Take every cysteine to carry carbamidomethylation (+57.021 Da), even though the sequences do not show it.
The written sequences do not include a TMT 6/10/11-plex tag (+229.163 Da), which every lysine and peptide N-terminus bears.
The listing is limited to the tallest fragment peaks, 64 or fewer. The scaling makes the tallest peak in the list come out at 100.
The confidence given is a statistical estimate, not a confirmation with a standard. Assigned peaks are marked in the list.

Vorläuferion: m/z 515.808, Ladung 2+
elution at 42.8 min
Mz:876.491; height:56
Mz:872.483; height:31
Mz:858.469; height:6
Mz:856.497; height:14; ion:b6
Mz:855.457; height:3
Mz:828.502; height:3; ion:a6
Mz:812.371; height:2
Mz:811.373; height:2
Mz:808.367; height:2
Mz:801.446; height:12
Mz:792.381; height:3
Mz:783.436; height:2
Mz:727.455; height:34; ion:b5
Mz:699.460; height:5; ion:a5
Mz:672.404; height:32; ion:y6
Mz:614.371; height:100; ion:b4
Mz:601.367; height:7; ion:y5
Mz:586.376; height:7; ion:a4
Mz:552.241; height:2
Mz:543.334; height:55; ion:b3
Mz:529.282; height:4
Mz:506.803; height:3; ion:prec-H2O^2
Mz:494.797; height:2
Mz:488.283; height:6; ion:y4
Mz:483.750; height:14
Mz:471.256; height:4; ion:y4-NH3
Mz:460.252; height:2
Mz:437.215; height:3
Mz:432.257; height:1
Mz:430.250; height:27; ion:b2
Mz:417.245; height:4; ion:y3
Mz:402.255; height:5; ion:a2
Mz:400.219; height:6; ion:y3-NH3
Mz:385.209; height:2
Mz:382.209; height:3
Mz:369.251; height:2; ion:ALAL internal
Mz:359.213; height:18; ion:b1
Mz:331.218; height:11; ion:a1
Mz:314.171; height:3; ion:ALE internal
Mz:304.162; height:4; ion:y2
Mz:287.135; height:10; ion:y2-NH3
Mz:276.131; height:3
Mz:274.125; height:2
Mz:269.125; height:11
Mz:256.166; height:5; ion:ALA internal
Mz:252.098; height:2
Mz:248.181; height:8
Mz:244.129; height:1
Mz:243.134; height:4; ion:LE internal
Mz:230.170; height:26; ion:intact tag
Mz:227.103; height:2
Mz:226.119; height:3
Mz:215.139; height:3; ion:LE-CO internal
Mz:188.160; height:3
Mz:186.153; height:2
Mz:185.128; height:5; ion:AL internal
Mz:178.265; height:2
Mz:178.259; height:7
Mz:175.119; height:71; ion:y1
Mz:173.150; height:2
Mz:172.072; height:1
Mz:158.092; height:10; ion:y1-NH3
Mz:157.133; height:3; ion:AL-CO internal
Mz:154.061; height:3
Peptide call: EALALER, probability 0.99
Elemental formula: C42[13C]4H80N11[15N]O14 | Theoretical neutral mass: 1029.6021 Da | Explained intensity: 71% | Bonds covered: 6 of 6 | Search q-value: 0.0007 | Species: Cricetulus griseus

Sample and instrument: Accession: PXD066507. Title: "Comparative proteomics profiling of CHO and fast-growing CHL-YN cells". Origin (species): Cricetulus griseus. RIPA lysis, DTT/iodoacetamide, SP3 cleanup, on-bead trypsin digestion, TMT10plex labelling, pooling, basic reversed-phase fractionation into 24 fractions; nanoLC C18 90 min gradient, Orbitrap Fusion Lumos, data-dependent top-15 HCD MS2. Experimental condition: tmt channels: CHO-K1-IgG cells, CHL-YN-IgG cells, lung tissue (triplicates); fraction: 23. Proteins were digested with trypsin. The spectra come from Orbitrap Fusion Lumos, and fragmentation was by HCD.